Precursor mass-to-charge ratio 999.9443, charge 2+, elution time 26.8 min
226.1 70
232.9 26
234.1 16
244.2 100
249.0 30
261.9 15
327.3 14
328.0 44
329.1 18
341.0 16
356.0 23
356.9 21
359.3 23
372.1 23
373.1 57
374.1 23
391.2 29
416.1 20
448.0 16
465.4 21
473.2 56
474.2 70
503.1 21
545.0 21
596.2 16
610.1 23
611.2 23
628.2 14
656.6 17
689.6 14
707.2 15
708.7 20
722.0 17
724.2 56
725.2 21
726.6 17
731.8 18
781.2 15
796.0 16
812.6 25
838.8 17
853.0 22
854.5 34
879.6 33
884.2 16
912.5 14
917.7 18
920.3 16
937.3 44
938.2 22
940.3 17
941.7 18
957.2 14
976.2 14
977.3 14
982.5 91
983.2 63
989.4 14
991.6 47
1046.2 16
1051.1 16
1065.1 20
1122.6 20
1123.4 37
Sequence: ENFEGDGQADLVNHGGPDK
Confidence: very high
Calculated monoisotopic mass: 1997.8715 Da; Precursor mass error: +1.3 ppm; Cleavages seen: 8 of 18; From protein: Uncharacterized protein YflK (yflK, O34542); Taxon: Bacillus subtilis
Labelled peaks:
226.1 70 b2-H2O
232.9 26 unassigned
234.1 16 unassigned
244.2 100 b2
249.0 30 unassigned
261.9 15 unassigned
327.3 14 unassigned
328.0 44 unassigned
329.1 18 unassigned
341.0 16 unassigned
356.0 23 unassigned
356.9 21 unassigned
359.3 23 y3
372.1 23 unassigned
373.1 57 b3-H2O
374.1 23 unassigned
391.2 29 b3
416.1 20 y4
448.0 16 unassigned
465.4 21 unassigned
473.2 56 y5
474.2 70 unassigned
503.1 21 b4-NH3
545.0 21 unassigned
596.2 16 unassigned
610.1 23 y6
611.2 23 unassigned
628.2 14 unassigned
656.6 17 unassigned
689.6 14 unassigned
707.2 15 y7-NH3
708.7 20 unassigned
722.0 17 unassigned
724.2 56 y7
725.2 21 y7 isotope
726.6 17 unassigned
731.8 18 unassigned
781.2 15 unassigned
796.0 16 unassigned
812.6 25 unassigned
838.8 17 unassigned
853.0 22 unassigned
854.5 34 unassigned
879.6 33 unassigned
884.2 16 unassigned
912.5 14 unassigned
917.7 18 unassigned
920.3 16 unassigned
937.3 44 unassigned
938.2 22 unassigned
940.3 17 unassigned
941.7 18 unassigned
957.2 14 unassigned
976.2 14 unassigned
977.3 14 unassigned
982.5 91 unassigned
983.2 63 unassigned
989.4 14 unassigned
991.6 47 unassigned
1046.2 16 unassigned
1051.1 16 unassigned
1065.1 20 unassigned
1122.6 20 y11
1123.4 37 unassigned

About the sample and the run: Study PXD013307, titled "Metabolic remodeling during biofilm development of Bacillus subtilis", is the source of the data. Sampled organism(s): Bacillus subtilis subsp. subtilis NCIB 3610 = ATCC 6051 = DSM 10. Experimental condition: strain: NCIB 3610; material: pellicle biofilm cells; time: 28 h. Proteolytic enzyme: trypsin. Fragmented using HCD. Fragments were measured at unit resolution, so match them within 0.5 m/z.